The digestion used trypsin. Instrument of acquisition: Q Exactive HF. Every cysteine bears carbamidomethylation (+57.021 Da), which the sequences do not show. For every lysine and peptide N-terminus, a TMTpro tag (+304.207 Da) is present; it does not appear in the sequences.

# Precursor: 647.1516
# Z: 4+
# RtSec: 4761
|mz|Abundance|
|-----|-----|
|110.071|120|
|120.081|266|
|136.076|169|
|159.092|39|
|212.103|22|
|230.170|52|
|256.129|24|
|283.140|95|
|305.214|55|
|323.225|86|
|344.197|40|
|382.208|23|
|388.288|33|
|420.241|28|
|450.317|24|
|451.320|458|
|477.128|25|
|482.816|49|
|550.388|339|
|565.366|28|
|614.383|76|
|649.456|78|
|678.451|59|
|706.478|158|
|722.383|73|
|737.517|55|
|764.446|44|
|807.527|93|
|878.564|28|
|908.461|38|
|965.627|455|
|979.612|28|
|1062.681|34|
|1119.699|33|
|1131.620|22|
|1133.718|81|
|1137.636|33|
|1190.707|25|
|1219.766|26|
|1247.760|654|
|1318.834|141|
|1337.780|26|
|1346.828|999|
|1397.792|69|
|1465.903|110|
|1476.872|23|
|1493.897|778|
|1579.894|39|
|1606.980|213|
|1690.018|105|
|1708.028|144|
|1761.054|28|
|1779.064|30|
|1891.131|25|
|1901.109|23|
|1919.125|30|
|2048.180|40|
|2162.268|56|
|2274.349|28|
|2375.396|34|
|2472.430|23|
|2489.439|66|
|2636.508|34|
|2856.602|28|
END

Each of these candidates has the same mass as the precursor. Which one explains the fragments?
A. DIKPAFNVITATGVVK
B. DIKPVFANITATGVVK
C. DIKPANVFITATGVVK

DIKPANVFITATGVVK, candidate C. Count the b and y ions that match: 15 for A, 14 for B and 17 for C.

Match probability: 99%
Interpreted peaks:
451.320  y1 +K
550.388  y2 +V
649.456  y3 +V
706.478  y4 +G
807.527  y5 +T
878.564  y6 +A
979.612  y7 +T
420.241  b1 +D
965.627  b3 +IK
1062.681  b4 +P
1133.718  b5 +A
1247.760  b6 +N
1346.828  b7 +V
1493.897  b8 +F
1606.980  b9 +I
1708.028  b10 +T
1779.064  b11 +A
1476.872  b8-NH3
1690.018  b10-H2O
1761.054  b11-H2O
1919.125  b13-H2O
1219.766  a6
1318.834  a7
1465.903  a8
283.140  int PAN
382.208  int PANV
120.081  immonium F
305.214  whole tag